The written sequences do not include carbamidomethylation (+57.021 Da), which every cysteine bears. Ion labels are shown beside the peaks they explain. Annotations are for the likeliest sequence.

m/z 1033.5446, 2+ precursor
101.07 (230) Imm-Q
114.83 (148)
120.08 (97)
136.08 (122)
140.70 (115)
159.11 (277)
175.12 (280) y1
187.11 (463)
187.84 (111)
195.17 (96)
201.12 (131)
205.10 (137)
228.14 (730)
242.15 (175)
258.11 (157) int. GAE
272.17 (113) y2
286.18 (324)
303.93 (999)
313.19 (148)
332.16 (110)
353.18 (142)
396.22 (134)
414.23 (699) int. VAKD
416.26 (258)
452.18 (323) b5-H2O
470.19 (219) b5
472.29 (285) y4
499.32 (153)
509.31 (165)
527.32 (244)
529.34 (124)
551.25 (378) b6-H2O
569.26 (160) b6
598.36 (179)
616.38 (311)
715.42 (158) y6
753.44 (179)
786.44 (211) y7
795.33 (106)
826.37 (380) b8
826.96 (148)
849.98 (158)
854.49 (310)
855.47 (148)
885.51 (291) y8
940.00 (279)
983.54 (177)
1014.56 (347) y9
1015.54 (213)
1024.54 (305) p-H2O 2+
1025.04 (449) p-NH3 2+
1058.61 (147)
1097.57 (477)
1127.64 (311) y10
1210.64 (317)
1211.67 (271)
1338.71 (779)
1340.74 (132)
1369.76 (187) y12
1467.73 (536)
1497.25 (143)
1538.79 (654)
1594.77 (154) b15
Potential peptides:
1) [Gln->pyro-Glu]-QGAETVQELLEVAKDSIPR (confidence 99%)
Monoisotopic mass: 2065.0691 Da; Error: +2.7 ppm; Bond coverage: 12 of 18; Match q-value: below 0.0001; Residues the ladder does not order: Q1-T5, K14-D15, S16-I17

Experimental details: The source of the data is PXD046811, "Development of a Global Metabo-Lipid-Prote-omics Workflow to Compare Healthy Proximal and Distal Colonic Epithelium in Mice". The sample originates from Mus musculus. Conditions of this sample: genotype: wild type; health: healthy. The enzyme used for digestion was trypsin. Which instrument and fragmentation? Q Exactive HF-X and HCD.